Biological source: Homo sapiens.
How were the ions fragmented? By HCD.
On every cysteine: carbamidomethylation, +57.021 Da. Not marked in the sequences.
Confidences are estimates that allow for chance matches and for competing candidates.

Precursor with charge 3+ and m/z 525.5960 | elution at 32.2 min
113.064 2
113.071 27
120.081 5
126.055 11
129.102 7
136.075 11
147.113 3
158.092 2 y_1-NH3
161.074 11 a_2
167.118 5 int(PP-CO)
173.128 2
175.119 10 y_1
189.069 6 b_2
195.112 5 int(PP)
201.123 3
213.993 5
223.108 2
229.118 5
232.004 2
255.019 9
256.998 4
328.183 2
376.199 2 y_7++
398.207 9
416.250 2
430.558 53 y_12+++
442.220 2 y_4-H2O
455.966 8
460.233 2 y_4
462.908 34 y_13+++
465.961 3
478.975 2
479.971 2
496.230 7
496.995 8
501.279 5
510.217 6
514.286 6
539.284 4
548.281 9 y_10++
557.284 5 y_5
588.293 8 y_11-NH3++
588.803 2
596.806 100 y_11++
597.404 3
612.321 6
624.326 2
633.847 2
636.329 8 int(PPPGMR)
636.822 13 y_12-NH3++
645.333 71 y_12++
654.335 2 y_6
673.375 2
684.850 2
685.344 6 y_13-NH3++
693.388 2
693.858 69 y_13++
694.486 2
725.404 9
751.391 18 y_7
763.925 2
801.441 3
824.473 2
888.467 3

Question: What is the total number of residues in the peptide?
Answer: It has 15 residues.

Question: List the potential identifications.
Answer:
1) GMPPPGMRPPPPGMR, 0.99